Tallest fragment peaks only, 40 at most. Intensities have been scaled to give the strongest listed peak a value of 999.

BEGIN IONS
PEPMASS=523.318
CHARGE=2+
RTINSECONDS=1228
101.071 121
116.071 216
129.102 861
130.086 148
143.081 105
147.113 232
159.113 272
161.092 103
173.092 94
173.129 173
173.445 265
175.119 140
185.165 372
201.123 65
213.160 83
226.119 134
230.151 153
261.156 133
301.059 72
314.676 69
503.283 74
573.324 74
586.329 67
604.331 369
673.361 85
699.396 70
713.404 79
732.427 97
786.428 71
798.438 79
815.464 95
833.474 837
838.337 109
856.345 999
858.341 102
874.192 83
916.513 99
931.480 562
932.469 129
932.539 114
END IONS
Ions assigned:
mz,ion
147.113,y1
261.156,y2
503.283,y4
604.331,y5
732.427,y6
833.474,y7
932.539,y8
213.160,b2
129.102,y1-H2O
130.086,y1-NH3
815.464,y7-H2O
185.165,a2
Call: IVTKTIENK, secure, 99%
PTMs: none
Monoisotopic mass: 1044.6179 Da
Explained intensity: 43%
Bonds covered: 7 of 8
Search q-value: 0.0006
Source protein: U5 small nuclear ribonucleoprotein 200 kDa helicase (SNRNP200, O75643)
Precursor neutral mass: 1044.621 Da
Stretches of unproven order: I6-E7

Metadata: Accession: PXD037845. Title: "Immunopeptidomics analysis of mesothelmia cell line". Source species: Homo sapiens. Note that the peptides were measured with no protease digestion. The mass spectrometer was Orbitrap Fusion.